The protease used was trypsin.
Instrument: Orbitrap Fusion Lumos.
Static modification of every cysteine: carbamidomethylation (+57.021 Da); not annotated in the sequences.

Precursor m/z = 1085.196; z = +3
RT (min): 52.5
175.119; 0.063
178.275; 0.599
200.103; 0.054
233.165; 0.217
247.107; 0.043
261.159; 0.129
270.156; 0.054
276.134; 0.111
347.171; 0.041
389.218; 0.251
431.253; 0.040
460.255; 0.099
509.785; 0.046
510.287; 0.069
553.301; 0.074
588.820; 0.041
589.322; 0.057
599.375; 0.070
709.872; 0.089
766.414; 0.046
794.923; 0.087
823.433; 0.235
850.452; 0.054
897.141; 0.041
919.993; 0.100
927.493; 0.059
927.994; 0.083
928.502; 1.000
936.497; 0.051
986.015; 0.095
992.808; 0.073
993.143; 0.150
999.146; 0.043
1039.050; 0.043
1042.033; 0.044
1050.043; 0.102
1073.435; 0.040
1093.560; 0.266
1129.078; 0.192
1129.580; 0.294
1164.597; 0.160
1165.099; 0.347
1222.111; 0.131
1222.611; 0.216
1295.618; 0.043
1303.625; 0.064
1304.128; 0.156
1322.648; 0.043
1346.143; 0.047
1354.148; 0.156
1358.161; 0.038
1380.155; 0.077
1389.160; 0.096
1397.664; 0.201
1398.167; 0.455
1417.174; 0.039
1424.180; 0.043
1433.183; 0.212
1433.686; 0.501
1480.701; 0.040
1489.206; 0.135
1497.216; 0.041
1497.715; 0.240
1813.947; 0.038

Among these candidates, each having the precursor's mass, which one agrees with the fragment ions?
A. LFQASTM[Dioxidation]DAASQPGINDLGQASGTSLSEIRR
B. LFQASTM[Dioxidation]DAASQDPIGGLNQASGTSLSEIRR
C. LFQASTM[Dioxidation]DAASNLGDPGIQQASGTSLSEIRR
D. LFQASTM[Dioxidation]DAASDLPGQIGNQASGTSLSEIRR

B.

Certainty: good
Ion assignments: 175.119 is y1+, 200.103 is internal QA, 233.165 is a2+, 261.159 is b2+, 276.134 is internal FQ, 347.171 is internal FQA, 389.218 is b3+, 460.255 is b4+, 509.785 is y9++, 553.301 is y10++, 588.820 is y11++, 589.322 is y11++ isotope, 709.872 is y13++, 766.414 is y14++, 794.923 is y15++, 823.433 is y16++, 919.993 is y18-NH3++, 928.502 is y18++, 986.015 is y19++, 1050.043 is y20++, 1093.560 is y21++, 1129.078 is y22++, 1129.580 is y22++ isotope, 1164.597 is y23++, 1165.099 is y23++ isotope, 1222.111 is y24++, 1222.611 is y24++ isotope, 1303.625 is y25++, 1304.128 is y25++ isotope, 1354.148 is y26++, 1389.160 is y27-NH3++, 1397.664 is y27++, 1398.167 is y27++ isotope, 1424.180 is y28-H2O++, 1433.183 is y28++, 1433.686 is y28++ isotope, 1497.216 is y29++